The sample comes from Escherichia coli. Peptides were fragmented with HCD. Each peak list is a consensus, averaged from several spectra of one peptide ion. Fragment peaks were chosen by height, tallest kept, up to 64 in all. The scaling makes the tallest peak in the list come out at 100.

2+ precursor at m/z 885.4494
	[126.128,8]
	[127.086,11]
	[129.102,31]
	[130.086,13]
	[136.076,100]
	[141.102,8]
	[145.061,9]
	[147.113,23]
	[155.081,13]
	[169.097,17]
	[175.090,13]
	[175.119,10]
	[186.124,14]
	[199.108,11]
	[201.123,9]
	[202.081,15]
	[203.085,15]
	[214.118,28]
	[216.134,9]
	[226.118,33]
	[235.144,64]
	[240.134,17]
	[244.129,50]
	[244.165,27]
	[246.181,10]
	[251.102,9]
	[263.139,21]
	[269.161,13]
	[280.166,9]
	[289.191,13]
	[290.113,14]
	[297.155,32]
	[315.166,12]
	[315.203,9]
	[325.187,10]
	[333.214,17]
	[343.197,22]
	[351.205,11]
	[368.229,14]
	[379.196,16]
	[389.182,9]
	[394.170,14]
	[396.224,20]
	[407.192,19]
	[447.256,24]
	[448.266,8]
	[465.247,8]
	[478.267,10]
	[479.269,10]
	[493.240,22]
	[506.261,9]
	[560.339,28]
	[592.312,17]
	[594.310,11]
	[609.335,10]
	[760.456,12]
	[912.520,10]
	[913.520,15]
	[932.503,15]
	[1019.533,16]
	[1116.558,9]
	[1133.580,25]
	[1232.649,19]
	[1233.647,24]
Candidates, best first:
  VYSGV(diox)VNSGDTVLNSVK	firm
PTMs: dioxidation on V5
Calculated monoisotopic mass: 1768.8843 Da
Protein match: Elongation factor G (fusA, P0A6M8)
Residues whose order the peaks leave open: V1-Y2, S3-G4, G9-D10, T11-V12
What each peak is: y(1)-H2O at 129.10, y(1)-NH3 at 130.09, imm. Y at 136.08, y(1) at 147.11, a(2) at 235.14, y(2) at 246.18, b(2) at 263.14, int LNS-H2O at 297.16, int LNS at 315.17, y(3)-H2O at 315.20, y(3) at 333.21, a(4) at 379.20, b(4)-H2O at 389.18, b(4) at 407.19, y(4) at 447.26, y(4) 13C at 448.27, y(5) at 560.34, y(7) at 760.46, y(9) at 932.50, y(10) at 1019.53, y(11)-NH3 at 1116.56, y(11) at 1133.58, y(12) at 1232.65, y(12) 13C at 1233.65